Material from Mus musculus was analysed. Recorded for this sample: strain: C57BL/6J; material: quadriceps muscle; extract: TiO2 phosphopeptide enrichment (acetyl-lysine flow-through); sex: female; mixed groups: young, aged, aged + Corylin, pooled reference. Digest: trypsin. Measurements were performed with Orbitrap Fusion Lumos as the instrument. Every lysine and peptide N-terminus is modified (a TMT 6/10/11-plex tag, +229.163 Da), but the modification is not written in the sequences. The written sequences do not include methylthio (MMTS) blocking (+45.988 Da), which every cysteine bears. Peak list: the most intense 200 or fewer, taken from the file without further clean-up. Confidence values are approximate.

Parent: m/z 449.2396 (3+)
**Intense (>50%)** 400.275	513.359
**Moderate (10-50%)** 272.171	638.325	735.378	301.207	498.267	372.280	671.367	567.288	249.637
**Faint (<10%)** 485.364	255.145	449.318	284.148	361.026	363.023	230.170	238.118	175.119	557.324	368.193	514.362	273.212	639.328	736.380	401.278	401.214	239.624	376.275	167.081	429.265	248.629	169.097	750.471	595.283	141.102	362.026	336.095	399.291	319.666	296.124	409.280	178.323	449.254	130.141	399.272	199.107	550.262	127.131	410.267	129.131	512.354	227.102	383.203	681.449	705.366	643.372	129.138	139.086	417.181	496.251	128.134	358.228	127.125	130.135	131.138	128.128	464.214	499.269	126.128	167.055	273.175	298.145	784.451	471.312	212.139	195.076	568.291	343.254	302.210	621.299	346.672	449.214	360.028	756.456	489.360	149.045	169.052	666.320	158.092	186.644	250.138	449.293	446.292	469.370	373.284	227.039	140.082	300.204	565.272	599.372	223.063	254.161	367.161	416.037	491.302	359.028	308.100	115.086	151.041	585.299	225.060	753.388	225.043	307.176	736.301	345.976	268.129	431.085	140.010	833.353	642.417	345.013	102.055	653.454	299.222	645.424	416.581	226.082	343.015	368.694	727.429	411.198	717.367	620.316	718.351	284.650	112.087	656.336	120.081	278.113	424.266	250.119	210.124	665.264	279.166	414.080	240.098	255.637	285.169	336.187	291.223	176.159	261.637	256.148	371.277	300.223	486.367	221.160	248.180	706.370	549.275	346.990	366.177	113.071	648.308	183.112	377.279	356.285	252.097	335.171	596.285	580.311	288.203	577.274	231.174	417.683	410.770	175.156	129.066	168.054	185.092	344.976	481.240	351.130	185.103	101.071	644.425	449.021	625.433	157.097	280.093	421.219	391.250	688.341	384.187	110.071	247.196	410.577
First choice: AVLPAS(ph)PEPR [0.99]
Mods: phosphorylation on S6
Chemical formula: C54[13C]4H98N14[15N]O19P
Theoretical neutral mass: 1344.7006 Da
Error: -2.7 ppm
Bonds covered: 9 of 9
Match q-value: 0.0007
Taxon: Mus musculus
Precursor neutral mass: 1344.697 Da
Peak assignments:
b2	400.275
b3	513.359
y2	272.171
y6-H3PO4	638.325
y7-H3PO4	735.378
b1	301.207
y4	498.267
a2	372.280
y5-H3PO4	567.288
y4^2	249.637
a3	485.364
y2-NH3	255.145
y5-H3PO4^2	284.148
intact tag	230.170
y1	175.119
y7-H3PO4^2	368.193
b3 isotope	514.362
a1	273.212
y6-H3PO4 isotope	639.328
y7-H3PO4 isotope	736.380
b2 isotope	401.278
y3	401.214
internal-PA	169.097
b6-H3PO4	750.471
internal-PA-CO	141.102
internal-PAS(ph)	336.095
y6-H3PO4^2	319.666
tag reporter	130.141
internal-PE-CO	199.107
tag reporter	127.131
tag reporter	129.131
internal-PE	227.102
y3-H2O	383.203
b5	681.449
tag reporter	129.138
y7^2	417.181
tag reporter	128.134
tag reporter	127.125
tag reporter	130.135
tag reporter	131.138
tag reporter	128.128
y4 isotope	499.269
tag reporter	126.128
y2 isotope	273.175
y5-H3PO4 isotope	568.291
b1 isotope	302.210
y1-NH3	158.092
y4^2 isotope	250.138
a2 isotope	373.284
y2-H2O	254.161
y6	736.301
y7	833.353
imm. E	102.055
a5	653.454
precursor-H3PO4^3	416.581
y7-H3PO4^2 isotope	368.694
y5-H3PO4^2 isotope	284.650
imm. R-NH3	112.087
y5	665.264
y2-NH3 isotope	256.148
a3 isotope	486.367
intact tag isotope	231.174
y7^2 isotope	417.683
y4-NH3	481.240
y3-NH3	384.187